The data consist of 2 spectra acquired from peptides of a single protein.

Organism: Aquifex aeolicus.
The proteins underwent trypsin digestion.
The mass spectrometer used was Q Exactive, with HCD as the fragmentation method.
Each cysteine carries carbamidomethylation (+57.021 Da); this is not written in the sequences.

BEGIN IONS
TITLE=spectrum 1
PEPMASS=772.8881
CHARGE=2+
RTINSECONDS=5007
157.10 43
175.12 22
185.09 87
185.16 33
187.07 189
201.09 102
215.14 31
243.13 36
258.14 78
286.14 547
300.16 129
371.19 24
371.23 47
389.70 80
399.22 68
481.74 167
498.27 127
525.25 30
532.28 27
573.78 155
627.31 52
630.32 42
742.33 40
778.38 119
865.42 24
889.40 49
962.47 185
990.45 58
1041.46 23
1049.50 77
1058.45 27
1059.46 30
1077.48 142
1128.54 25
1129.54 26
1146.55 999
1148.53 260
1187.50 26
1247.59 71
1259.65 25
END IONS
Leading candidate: GEVIPSPSPYTNAGR (confidence 99%)
Labelled peaks: {"y11": 1146.55, "b3": 286.14, "b2": 187.07, "y9": 962.47, "y9^2": 481.74, "y11^2": 573.78, "y7": 778.38, "int(PS)": 185.09, "y7^2": 389.70, "a3": 258.14, "y10": 1049.50, "b4": 399.22, "a4": 371.23, "int(PS-28)": 157.10, "y12^2": 630.32, "y10^2": 525.25, "y11-17": 1129.54, "y8": 865.42, "y1": 175.12}
Further peaks fit a co-eluting peptide: AEVVASTFDEPPER/2 at m/z 773.87, with b2 201.09, b3 300.16, y4 498.27, y5 627.31, y6 742.33, y7 889.40, y8 990.45, y9 1077.48, y11 1247.59

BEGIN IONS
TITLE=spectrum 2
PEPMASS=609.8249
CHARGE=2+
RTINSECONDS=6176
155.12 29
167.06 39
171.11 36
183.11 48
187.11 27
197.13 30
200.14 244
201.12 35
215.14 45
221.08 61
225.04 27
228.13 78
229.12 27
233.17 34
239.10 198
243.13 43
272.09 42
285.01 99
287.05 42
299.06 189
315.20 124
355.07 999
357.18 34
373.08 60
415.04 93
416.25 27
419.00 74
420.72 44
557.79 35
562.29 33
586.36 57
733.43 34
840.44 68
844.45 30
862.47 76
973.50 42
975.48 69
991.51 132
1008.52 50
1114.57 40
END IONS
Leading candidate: NLEEFLGTPAK (confidence 99%)
Labelled peaks: {"a2": 200.14, "y9": 991.51, "y3": 315.20, "b2": 228.13, "y8": 862.47, "y6": 586.36, "y9-18": 973.50, "y2-17": 201.12, "b3": 357.18, "y7": 733.43, "y8-18": 844.45, "y4": 416.25}

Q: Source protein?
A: Tryptophan synthase beta chain 2 (trpB2, O67409).

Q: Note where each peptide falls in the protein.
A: NLEEFLGTPAK (85-95), GEVIPSPSPYTNAGR (177-191).

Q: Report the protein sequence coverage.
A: 26 of its 434 residues (6%).